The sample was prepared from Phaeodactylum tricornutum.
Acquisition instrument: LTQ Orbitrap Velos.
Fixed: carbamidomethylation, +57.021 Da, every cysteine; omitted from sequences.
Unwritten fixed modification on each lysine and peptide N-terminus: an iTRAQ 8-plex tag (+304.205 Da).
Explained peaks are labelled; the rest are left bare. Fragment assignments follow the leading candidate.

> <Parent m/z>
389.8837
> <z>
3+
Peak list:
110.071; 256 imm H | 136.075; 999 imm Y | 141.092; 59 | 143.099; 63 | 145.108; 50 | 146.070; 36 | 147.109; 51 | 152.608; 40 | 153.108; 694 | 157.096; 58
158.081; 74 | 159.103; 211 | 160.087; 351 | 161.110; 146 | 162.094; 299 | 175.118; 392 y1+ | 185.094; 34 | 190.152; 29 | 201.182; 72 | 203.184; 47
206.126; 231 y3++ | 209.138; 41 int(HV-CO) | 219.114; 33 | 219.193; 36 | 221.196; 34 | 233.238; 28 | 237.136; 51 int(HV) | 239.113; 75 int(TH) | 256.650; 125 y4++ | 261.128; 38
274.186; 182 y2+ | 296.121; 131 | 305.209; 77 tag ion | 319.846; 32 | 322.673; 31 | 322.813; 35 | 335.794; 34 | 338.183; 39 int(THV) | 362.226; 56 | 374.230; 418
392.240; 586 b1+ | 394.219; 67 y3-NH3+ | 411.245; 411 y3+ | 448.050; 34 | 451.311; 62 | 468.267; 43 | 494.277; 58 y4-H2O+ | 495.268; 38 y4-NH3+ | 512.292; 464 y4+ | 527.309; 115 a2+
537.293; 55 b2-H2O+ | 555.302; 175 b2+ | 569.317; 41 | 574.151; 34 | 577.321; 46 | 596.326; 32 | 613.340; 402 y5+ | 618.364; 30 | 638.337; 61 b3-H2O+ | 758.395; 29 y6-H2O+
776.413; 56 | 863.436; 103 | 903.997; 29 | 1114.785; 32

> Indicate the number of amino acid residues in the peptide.
Its length is 7 residues.

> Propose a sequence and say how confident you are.
SYTTHVR
Reliability: 99%

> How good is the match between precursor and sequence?
Calculated m/z: 389.8856; error: -5.0 ppm.

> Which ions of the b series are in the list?
b1 and b2.

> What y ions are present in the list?
y1, y2, y3, y4 and y5.

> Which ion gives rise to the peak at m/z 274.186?
The peak at m/z 274.186 belongs to y2+, i.e. the last 2 residues (VR), charge 1+.